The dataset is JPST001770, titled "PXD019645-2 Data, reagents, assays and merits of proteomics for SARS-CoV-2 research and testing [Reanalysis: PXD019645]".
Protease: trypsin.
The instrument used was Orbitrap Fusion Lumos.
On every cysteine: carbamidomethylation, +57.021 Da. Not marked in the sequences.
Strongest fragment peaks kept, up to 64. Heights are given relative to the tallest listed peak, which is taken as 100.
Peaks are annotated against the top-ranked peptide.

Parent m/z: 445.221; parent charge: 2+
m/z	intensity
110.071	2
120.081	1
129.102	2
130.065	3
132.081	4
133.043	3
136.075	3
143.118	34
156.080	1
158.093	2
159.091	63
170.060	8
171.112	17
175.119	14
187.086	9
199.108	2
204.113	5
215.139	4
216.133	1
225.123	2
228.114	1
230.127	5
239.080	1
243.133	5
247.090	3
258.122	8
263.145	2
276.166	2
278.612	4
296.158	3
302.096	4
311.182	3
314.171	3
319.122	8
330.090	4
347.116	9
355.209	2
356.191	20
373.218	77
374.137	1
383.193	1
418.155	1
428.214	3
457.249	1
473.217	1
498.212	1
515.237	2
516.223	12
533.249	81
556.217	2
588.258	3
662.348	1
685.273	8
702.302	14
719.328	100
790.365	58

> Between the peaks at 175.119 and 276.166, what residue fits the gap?
Spacing 101.047 -> threonine (T), residue mass 101.048.

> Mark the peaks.
175.119 = y1, 276.166 = y2, 373.218 = y3, 533.249 = y4, 719.328 = y5, 790.365 = y6, 171.112 = b2, 158.093 = y1-NH3, 355.209 = y3-H2O, 356.191 = y3-NH3, 515.237 = y4-H2O, 516.223 = y4-NH3, 258.122 = y4-H2O^2+, 702.302 = y5-NH3, 143.118 = a2, 199.108 = PT internal, 319.122 = WC-CO internal, 347.116 = WC internal, 418.155 = AWC internal, 133.043 = imm. C(cam), 159.091 = imm. W

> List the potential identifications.
* VAWCPTR - very high

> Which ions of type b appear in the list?
b2.

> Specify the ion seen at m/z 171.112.
The ion observed at m/z 171.112 is b2. It represents the first 2 residues (VA), charge 1+.